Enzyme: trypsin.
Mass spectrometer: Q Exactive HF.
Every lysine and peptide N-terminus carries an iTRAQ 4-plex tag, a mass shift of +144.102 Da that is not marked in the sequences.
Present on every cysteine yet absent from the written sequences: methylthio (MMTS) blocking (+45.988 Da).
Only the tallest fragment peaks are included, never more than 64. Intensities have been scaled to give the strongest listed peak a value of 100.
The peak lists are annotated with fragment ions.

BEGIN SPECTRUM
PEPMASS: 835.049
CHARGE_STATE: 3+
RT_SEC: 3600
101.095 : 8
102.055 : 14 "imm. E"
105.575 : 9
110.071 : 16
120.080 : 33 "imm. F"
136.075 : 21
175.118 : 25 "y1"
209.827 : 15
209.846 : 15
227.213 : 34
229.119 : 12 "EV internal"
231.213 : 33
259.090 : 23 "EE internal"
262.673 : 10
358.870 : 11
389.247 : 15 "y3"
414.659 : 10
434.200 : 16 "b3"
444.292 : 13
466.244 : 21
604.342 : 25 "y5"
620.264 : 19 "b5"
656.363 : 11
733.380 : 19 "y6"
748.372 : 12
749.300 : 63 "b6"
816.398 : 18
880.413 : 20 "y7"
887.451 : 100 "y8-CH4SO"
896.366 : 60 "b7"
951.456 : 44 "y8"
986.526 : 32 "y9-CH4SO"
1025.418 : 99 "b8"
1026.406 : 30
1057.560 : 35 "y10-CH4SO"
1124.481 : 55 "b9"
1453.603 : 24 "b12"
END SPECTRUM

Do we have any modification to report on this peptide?
Yes, the peptide is modified: oxidation on M15.

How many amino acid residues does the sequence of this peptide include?
A total of 21 residues.

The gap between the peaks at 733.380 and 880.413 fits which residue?
Gap: 147.033 | Match: methionine (M) with oxidation | Residue mass: 147.035

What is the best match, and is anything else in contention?
SSDGEEFEVEEAVAM(+15.99)ESQTIR
ID confidence: 99%